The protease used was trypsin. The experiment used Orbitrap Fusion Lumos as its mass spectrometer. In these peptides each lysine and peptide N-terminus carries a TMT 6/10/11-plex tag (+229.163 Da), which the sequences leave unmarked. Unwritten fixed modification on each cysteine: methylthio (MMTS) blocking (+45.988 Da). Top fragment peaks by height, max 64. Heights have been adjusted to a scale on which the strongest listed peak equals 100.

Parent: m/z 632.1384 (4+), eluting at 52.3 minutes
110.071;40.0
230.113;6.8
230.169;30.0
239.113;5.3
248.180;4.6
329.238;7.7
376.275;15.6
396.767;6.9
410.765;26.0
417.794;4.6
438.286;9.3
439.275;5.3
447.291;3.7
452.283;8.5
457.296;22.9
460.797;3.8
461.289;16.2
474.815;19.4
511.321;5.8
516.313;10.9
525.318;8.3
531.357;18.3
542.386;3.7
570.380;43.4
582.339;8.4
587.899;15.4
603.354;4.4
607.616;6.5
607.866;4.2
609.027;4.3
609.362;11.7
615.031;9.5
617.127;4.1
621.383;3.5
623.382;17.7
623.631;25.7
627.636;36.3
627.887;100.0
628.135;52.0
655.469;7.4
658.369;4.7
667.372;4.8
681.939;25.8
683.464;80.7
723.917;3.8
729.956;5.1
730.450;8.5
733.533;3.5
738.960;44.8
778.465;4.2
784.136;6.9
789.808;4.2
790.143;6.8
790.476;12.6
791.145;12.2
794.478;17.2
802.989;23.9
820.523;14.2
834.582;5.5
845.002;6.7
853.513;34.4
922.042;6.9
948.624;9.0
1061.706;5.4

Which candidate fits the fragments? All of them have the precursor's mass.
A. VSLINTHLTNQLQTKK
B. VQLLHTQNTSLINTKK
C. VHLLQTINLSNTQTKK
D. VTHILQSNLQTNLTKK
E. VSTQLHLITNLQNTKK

Answer: B (VQLLHTQNTSLINTKK).

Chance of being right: 99%
What each peak is: y1 (376.275); y2 (733.533); y3 (834.582); y3++ (417.794); y4 (948.624); y4++ (474.815); y5 (1061.706); y5++ (531.357); y6++ (587.899); y8++ (681.939); y9++ (738.960); y10++ (802.989); y11++ (853.513); y12++ (922.042); y12+++ (615.031); b1 (329.238); b2 (457.296); b3 (570.380); b4 (683.464); b5 (820.523); b5++ (410.765); b6++ (461.289); b7++ (525.318); b8++ (582.339); y9-H2O++ (729.956); y9-NH3++ (730.450); y10-NH3++ (794.478); y11-NH3++ (845.002); b6-H2O++ (452.283); b7-H2O++ (516.313); b10-H2O++ (667.372); b11-H2O++ (723.917); a3 (542.386); a4 (655.469); prec-H2O++++ (627.636); prec-NH3++++ (627.887); int. TQ (230.113); int. HT (239.113); imm H (110.071); tag ion (230.169); prec-NH3++++ isotope (628.135)